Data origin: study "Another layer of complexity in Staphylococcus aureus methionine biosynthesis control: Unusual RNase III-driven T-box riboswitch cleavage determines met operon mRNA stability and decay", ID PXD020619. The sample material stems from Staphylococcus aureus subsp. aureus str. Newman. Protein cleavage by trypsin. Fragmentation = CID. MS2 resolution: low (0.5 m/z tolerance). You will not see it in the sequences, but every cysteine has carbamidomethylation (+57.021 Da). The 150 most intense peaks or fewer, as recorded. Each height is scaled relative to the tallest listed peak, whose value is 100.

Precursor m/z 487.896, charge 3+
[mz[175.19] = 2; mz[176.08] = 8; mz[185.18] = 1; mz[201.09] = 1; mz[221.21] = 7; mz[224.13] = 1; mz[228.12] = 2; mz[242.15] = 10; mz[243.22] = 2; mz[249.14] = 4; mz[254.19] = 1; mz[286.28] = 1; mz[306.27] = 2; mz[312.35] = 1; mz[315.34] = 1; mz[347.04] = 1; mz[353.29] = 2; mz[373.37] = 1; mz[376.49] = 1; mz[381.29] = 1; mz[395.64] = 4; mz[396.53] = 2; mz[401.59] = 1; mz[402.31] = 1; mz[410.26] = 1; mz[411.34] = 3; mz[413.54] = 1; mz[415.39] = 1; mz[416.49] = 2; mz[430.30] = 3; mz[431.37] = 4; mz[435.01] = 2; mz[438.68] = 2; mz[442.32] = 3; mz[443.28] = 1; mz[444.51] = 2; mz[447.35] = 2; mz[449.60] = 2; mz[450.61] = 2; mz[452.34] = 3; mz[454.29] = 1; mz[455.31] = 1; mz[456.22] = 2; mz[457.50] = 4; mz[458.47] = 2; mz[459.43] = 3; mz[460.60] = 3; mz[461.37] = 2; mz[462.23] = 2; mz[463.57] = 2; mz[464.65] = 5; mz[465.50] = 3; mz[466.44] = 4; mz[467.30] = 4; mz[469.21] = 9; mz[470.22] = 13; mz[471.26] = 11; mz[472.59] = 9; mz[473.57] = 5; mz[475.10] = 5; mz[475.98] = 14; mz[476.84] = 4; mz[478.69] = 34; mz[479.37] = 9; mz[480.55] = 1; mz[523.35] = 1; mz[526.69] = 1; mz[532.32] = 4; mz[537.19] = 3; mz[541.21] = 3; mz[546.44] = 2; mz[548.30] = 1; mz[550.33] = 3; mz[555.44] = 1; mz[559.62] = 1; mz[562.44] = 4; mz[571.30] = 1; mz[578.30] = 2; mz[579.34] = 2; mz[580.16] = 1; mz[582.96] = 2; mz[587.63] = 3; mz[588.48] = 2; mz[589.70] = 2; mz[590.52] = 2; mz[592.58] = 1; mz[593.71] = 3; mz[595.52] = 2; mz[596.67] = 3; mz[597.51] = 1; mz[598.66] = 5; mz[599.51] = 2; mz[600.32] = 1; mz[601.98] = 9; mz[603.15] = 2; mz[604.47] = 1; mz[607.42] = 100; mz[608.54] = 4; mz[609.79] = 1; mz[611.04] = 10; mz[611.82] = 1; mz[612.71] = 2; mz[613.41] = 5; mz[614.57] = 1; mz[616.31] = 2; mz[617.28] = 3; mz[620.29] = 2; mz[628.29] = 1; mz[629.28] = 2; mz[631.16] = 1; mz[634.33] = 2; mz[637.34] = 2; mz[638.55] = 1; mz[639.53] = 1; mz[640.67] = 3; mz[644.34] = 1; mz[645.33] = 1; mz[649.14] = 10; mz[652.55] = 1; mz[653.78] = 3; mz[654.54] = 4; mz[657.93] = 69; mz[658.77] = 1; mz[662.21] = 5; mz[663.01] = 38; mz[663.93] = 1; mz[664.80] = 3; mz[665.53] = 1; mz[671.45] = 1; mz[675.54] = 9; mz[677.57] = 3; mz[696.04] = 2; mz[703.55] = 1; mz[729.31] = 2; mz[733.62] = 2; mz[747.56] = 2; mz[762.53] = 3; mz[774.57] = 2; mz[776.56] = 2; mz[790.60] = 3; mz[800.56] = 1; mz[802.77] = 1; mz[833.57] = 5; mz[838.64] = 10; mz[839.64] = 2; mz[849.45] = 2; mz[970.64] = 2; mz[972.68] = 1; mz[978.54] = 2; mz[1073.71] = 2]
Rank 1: FTNEHGYEIESK[Label:13C(6)15N(2)]
Posterior probability: 0.99
Elemental formula: C58[13C]6H92N14[15N]2O23
Theoretical neutral mass: 1460.6663 Da
Explained intensity: 36%
Bond coverage: 8 of 11
Source protein: Transcriptional regulator CtsR (ctsR, Q99W81)
Species: Staphylococcus aureus
Observed mass: 1460.666 Da
Peaks accounted for:
mz,ion
221.21,a2
242.15,y2
249.14,b2
546.44,b9++
550.33,y9++
601.98,b10-H2O++
607.42,y10++
611.04,b10++
613.41,y5
614.57,y5 iso1
649.14,y11-H2O++
654.54,b11++
657.93,y11++
833.57,y7